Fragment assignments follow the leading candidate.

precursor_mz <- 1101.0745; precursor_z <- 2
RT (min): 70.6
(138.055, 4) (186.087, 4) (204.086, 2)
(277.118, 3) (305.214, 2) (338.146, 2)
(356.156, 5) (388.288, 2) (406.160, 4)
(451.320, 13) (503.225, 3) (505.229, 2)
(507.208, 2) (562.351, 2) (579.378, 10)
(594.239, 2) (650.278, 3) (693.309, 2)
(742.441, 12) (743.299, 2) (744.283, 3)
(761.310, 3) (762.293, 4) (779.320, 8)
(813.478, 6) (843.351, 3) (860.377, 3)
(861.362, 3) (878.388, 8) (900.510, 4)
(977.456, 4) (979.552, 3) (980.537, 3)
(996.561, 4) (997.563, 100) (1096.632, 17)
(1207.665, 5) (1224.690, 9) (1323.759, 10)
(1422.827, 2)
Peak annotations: 451.32 y1 +K[TMTpro]; 579.38 y2 +Q; 742.44 y3 +Y; 813.48 y4 +A; 900.51 y5 +S; 997.56 y6 +P; 1096.63 y7 +V; 1224.69 y8 +Q; 1323.76 y9 +V; 1422.83 y10 +V; 186.09 b2 +NA; 650.28 b6; 779.32 b7 +E; 878.39 b8 +V; 977.46 b9 +V; 562.35 y2-17; 979.55 y6-18; 980.54 y6-17; 1207.67 y8-17; 356.16 b4-18; 503.23 b5-18; 761.31 b7-18; 762.29 b7-17; 860.38 b8-18; 861.36 b8-17; 277.12 internal FE; 406.16 internal FEE; 505.23 internal FEEV; 507.21 internal TFEE; 305.21 intact tag
Ranking:
#1 NASTFEEVVQVPSAYQK[TMTpro], 0.99
Share of listed intensity explained: 91%; Observed mass: 2200.134 Da; Order not fixed by the main ion series: N1-A2, S3-E6

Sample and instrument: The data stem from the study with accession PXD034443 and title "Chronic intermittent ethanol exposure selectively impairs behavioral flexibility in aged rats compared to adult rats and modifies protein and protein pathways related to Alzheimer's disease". The sample is from Rattus norvegicus. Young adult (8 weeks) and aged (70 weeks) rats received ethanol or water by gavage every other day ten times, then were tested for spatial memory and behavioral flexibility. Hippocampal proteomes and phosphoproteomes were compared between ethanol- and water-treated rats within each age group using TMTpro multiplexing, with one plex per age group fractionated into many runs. Experimental condition: material: hippocampus; time: aged (70 weeks old at start); tmt mix: ethanol gavage and water gavage rats; fraction: 18. The sample was digested using trypsin. Spectra were acquired on Q Exactive HF.